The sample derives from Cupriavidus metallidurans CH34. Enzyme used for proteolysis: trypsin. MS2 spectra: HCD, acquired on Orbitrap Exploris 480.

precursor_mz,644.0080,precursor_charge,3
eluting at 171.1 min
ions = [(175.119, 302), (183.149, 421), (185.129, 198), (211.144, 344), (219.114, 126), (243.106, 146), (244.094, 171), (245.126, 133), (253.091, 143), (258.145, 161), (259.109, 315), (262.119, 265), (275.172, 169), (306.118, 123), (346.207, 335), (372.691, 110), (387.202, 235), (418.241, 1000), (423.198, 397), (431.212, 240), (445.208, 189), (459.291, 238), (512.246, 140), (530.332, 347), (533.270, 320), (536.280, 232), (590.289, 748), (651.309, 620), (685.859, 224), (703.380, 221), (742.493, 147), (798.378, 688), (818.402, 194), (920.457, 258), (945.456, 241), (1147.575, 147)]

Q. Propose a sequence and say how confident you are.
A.
  HDAVIDFFNEVLAIAQK [99%]

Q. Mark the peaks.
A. 253.091 -> b2; 258.145 -> y2-NH3; 275.172 -> y2; 306.118 -> b3-H2O; 346.207 -> y3; 423.198 -> b4; 459.291 -> y4; 530.332 -> y5; 536.280 -> b5; 651.309 -> b6; 742.493 -> y7; 798.378 -> b7; 945.456 -> b8

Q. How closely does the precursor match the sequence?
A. With a calculated m/z of 644.0071, the error comes to +1.3 ppm.

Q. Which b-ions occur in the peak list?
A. b2, b4, b5, b6, b7 and b8.

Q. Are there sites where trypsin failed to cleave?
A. Count: 0.